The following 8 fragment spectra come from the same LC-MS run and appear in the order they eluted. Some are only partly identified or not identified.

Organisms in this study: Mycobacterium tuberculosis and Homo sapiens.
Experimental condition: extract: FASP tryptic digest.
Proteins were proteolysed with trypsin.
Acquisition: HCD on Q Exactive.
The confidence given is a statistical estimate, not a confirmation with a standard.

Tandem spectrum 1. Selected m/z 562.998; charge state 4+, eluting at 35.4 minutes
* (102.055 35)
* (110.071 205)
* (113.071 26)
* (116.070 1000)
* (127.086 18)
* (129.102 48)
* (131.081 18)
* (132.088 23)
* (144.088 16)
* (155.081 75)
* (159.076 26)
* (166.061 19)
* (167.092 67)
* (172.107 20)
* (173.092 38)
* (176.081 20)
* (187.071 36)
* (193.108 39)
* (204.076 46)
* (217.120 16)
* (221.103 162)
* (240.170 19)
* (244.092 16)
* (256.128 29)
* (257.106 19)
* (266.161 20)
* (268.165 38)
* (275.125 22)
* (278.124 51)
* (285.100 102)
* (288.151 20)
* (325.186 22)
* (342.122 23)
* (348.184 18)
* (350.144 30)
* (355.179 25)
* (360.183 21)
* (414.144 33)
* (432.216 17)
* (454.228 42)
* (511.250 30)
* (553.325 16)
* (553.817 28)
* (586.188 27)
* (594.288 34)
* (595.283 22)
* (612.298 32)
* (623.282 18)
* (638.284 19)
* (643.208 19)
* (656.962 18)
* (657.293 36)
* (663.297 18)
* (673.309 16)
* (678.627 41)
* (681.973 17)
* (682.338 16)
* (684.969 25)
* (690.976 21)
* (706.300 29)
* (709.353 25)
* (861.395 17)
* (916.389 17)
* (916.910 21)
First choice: M(+15.99)HEGDEGPGH(+57.02)HHKPGLGEGTP 10%; else M(+15.99)HEGDEGPGHH(+57.02)HKPGLGEGTP 10%; else M(+15.99)HEGDEGPGHHH(+57.02)KPGLGEGTP 10%; else other 70%
Same sequence; the site is what is uncertain.
Assigned peaks under the best match: y1 (116.070), immonium H (110.071), b2-CH4SO (221.103), b2 (285.100), int GP (155.081), int PGLGE (454.228), int PGL (268.165), int EG (187.071), immonium E (102.055), b3 (414.144), y7-H2O (612.298), int PGLGEG (511.250), b3-CH4SO (350.144), y3-H2O (256.128), b5 (586.188), int GT (159.076), y8-H2O (709.353), int HH (275.125), int PGLG (325.186), int HK (266.161), a2 (257.106), int GP-CO (127.086), int GT-CO (131.081), int PGH(+57.02)HH (623.282), y13-NH3^2 (682.338), y2 (217.120), int GEG (244.092)

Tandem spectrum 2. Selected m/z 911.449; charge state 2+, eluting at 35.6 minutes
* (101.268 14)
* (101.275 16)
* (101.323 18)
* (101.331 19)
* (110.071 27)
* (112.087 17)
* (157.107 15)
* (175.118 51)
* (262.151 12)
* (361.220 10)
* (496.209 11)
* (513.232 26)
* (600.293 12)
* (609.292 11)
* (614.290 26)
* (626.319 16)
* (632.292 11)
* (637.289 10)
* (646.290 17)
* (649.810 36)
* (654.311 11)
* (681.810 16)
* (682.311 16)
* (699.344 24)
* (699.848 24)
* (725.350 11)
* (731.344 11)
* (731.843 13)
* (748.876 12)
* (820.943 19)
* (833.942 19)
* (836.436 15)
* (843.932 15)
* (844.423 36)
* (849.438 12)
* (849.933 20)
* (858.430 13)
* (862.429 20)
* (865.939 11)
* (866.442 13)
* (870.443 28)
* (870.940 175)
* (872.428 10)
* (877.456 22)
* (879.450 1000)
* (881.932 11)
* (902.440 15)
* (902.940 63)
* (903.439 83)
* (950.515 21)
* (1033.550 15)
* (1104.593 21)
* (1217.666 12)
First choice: RSC(+57.02)HLAM(+15.99)APNHAVVSR 90%
Assigned peaks: precursor-CH4SO^2 (879.450), precursor-NH3^2 isotope (903.439), precursor-NH3^2 (902.940), y1 (175.118), immonium H (110.071), y9 (950.515), y11-CH4SO (1104.593), immonium R-NH3 (112.087), b11^2 (646.290), b12^2 isotope (682.311), b12^2 (681.810), a5 (626.319), y1-H2O (157.107), precursor-H2O^2 (902.440), y10-CH4SO (1033.550), b13^2 isotope (731.843), y2 (262.151), y12-CH4SO (1217.666), b6 (725.350), b13^2 (731.344), b5 (654.311), y3 (361.220), b5-NH3 (637.289)

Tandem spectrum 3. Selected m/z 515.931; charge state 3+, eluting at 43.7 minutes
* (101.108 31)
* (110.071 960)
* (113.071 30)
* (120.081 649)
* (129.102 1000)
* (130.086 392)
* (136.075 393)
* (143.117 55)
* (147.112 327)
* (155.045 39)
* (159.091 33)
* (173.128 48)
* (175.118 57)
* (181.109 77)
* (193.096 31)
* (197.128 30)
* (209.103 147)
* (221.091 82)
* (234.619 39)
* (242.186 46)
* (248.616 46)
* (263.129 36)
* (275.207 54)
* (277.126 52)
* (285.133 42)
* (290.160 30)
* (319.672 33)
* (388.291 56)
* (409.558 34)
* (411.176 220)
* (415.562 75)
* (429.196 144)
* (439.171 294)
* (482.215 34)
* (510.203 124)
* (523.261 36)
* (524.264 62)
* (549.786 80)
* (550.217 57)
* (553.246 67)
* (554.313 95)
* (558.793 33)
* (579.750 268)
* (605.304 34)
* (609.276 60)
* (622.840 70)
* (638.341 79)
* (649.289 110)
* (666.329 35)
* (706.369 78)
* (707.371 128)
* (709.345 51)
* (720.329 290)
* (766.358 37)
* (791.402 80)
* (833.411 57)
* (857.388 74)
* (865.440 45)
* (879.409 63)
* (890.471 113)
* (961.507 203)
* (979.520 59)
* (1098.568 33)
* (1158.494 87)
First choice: GN(-17.03)FHAVYRDDLKK 70%; else other 30%
Assigned peaks: y1-H2O (129.102), immonium H (110.071), immonium F (120.081), immonium Y (136.075), y1-NH3 (130.086), y1 (147.112), b4 (439.171), b10^2 (579.750), a4 (411.176), int HA (209.103), b5 (510.203), y9^2 (554.313), b10 (1158.494), int HA-CO (181.109), y10^3 (415.562), y10^2 (622.840), b6 (609.276), y3 (388.291), y2 (275.207), int LK (242.186), int FH (285.133), b2 (155.045), a5 (482.215), immonium K (101.108)

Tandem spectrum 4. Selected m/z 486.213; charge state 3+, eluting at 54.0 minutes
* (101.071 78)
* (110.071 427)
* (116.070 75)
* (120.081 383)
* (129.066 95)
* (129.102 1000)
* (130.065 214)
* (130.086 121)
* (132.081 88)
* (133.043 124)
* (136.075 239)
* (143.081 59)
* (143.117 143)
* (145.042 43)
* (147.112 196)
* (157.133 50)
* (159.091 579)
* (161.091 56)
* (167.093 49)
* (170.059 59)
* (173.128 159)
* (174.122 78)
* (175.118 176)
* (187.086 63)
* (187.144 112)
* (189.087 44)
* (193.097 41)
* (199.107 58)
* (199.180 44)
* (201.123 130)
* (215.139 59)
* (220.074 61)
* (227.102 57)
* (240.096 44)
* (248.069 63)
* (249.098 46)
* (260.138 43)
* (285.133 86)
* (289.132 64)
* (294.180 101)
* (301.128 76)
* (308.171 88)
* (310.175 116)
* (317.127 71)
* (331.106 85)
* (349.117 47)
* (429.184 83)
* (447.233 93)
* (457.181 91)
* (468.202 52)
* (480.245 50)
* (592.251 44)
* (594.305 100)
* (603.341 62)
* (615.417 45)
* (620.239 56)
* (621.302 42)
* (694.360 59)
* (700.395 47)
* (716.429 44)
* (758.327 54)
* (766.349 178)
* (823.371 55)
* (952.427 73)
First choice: (+57.02)-VC(+57.02)STWGDFHYK 75%; else other 25%
Assigned peaks: a1 (129.102), immonium W (159.091), immonium H (110.071), immonium F (120.081), immonium Y (136.075), y1 (147.112), y6 (766.349), immonium C(cam) (133.043), y1-NH3 (130.086), y2 (310.175), y4 (594.305), y3 (447.233), int GDFH (457.181), int FH (285.133), int C(+57.02)ST-H2O (331.106), int HY (301.128), y7 (952.427), b2 (317.127), a2 (289.132), int C(+57.02)S (248.069), int C(+57.02)S-CO (220.074), int ST-CO (161.091), y7-NH3^2 (468.202), int C(+57.02)ST (349.117), int ST (189.087)

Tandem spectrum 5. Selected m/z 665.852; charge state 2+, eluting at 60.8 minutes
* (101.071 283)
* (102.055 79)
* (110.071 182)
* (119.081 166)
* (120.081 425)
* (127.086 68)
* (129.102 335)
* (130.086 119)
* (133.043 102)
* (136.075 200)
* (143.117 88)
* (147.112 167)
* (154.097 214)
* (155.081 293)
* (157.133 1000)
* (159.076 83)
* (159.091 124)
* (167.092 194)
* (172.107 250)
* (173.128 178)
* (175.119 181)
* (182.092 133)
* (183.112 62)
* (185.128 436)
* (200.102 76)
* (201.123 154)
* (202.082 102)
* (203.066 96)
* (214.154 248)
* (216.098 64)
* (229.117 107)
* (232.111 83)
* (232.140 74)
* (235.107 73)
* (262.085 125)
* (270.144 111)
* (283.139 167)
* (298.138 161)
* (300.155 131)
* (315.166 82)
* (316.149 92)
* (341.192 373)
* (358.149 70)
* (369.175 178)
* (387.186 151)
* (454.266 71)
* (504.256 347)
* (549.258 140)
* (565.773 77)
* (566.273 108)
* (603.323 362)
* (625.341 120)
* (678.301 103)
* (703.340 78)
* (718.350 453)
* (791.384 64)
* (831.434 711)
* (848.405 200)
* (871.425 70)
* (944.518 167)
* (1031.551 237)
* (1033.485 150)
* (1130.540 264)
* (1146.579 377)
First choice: not identified

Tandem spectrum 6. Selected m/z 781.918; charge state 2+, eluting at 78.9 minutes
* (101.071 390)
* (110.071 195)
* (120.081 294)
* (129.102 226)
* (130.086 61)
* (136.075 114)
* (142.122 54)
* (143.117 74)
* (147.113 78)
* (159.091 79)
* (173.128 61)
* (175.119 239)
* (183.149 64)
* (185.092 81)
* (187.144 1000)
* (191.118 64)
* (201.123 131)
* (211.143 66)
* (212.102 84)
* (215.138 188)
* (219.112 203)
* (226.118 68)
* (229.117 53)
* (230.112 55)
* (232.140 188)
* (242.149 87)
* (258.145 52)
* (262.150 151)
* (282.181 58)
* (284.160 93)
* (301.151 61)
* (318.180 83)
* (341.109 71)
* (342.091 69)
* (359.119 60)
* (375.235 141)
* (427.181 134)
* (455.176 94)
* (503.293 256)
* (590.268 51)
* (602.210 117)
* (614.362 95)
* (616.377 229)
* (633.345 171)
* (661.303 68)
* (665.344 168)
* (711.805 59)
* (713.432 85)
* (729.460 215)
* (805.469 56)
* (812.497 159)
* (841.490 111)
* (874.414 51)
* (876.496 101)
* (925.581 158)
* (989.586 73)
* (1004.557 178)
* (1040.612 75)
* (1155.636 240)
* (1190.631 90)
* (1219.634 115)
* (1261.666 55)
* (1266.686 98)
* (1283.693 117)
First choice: TTVAWYQVSPLAAR 90%
Assigned peaks: immonium Q (101.071), y1 (175.119), y9 (1004.557), immonium Y (136.075), y8 (841.490), y6 (614.362), b3-H2O (284.160), y10 (1190.631), y7 (713.432), b2-H2O (185.092), immonium W (159.091), y11 (1261.666)

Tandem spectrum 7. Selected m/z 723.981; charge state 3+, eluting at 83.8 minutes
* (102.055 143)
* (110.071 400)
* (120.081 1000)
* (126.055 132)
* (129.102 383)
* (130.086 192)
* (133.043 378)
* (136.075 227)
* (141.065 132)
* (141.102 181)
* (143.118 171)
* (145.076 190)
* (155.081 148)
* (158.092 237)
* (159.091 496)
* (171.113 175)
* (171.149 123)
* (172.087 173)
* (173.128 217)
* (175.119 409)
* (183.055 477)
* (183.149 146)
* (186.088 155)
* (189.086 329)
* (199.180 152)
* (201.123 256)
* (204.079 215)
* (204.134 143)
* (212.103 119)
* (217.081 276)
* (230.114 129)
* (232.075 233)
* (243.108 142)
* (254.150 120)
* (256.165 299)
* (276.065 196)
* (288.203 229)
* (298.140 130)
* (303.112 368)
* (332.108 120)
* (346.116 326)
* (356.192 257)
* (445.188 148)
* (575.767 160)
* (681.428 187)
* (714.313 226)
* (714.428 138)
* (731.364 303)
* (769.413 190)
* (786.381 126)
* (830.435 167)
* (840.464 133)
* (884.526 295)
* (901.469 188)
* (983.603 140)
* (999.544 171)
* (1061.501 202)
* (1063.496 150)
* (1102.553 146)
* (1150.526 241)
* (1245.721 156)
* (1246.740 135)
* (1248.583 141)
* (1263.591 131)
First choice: SEDC(+57.02)LC(+57.02)AALSSYVH(+57.02)AC(+57.02)AAK 35%; else other 65%
Assigned peaks: immonium H (110.071), y1-H2O (129.102), immonium C(cam) (133.043), a2 (189.086), b2 (217.081), y2-NH3 (201.123), y10 (1150.526), immonium Y (136.075), y1-NH3 (130.086), y10^2 (575.767), y9 (1063.496), immonium E (102.055), b3 (332.108)

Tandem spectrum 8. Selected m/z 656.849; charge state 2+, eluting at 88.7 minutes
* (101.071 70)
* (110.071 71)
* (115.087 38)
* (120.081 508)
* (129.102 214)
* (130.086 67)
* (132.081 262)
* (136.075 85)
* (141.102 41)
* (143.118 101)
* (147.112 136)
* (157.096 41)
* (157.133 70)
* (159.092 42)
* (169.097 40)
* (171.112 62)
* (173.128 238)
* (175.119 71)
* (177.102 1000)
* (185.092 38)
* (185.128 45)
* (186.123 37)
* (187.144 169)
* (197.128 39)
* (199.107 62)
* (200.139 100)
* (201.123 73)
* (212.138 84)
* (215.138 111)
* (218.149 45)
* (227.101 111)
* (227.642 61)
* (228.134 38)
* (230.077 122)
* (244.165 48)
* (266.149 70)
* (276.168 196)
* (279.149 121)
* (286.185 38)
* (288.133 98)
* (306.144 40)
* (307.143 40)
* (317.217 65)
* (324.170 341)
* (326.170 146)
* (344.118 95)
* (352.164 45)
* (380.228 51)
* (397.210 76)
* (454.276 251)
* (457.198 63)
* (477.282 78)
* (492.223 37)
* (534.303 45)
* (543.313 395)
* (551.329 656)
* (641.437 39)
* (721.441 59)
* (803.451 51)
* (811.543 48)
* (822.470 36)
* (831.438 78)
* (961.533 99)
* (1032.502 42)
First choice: (+57.02)-FFGTFLPEVAK 70%; else other 30%
Assigned peaks: a1 (177.102), immonium F (120.081), y5 (543.313), a2 (324.170), y1-H2O (129.102), int PEV (326.170), y1 (147.112), y2-H2O (200.139), y9 (961.533), int FGT-H2O (288.133), int PEVA (397.210), y2-NH3 (201.123), y1-NH3 (130.086), y3 (317.217), b2 (352.164), y2 (218.149), int FGT (306.144), b4-H2O (492.223)